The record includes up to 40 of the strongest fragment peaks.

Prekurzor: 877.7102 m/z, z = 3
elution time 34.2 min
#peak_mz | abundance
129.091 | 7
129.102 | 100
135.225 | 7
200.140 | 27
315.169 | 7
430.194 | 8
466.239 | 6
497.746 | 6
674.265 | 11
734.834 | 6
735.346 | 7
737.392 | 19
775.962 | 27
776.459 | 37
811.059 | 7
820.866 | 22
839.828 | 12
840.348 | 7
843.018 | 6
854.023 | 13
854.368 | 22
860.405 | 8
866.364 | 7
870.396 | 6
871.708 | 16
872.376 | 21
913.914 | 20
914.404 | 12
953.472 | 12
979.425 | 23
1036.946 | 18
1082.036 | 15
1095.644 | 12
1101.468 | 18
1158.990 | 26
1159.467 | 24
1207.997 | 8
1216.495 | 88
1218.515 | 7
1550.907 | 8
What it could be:
* AKDDEDMSVGDRDEDTDSAIGSFR | 99%
Modified residues: none
Theoretical neutral mass: 2630.1038 Da
Mass error: +1.9 ppm
Bond coverage: 12 of 23
Measured neutral mass: 2630.109 Da
Order taken from the database: A1-K2, G10-D11, R12-D15, T16-D17, S18-I20, G21-R24
Assigned peaks: 200.140: b2; 315.169: b3; 430.194: b4; 466.239: y4; 674.265: b6; 734.834: y13^2; 737.392: y7; 820.866: y15^2; 839.828: b15^2; 870.396: y16^2; 871.708: precursor-18^3; 913.914: y17^2; 953.472: y9; 979.425: y18^2; 1036.946: y19^2; 1101.468: y20^2; 1158.990: y21^2; 1216.495: y22^2

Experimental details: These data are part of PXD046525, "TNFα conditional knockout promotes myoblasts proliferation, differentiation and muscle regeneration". Source species: Mus musculus. Experimental condition: material: primary myoblasts; genotype: floxed control (Tnf flox); time: 2 days differentiation; extract: cytoplasmic protein fraction. Protease: trypsin. Fragmentation: HCD; instrument: Orbitrap Exploris 480.